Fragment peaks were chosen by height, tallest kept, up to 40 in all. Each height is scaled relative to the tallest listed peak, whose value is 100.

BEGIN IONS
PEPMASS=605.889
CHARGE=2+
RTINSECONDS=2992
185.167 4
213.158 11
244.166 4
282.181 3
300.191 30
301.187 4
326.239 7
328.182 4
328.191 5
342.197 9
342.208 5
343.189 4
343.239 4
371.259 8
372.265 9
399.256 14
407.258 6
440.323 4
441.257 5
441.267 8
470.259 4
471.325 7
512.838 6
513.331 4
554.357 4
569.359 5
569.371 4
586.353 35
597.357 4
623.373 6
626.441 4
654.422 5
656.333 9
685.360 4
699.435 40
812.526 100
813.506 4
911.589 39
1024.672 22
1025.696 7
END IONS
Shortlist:
1. SVLVIIDVKPK (very high)
Formula: C57H103N13O15
Intensity explained: 72%
Cleavages seen: 8 of 10
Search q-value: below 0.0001
Source protein: 26S proteasome non-ATPase regulatory subunit 7 (PSMD7, P51665)
Residues: 119-129
Measured neutral mass: 1209.763 Da
Order not fixed by the main ion series: S1-V2, P10-K11
Peaks accounted for:
213.158 int(VL)
244.166 y2
282.181 b3-H2O
300.191 b3
328.182 int(IDV)
372.265 y3
399.256 b4
441.267 int(VIID)
471.325 y4
512.838 y9 2+
586.353 y5
699.435 y6
812.526 y7
911.589 y8
1024.672 y9

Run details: The sample material stems from Homo sapiens. Conditions of this sample: material: esophagogastric junction tissue. Protease used: trypsin. The instrument in this experiment was autoflex.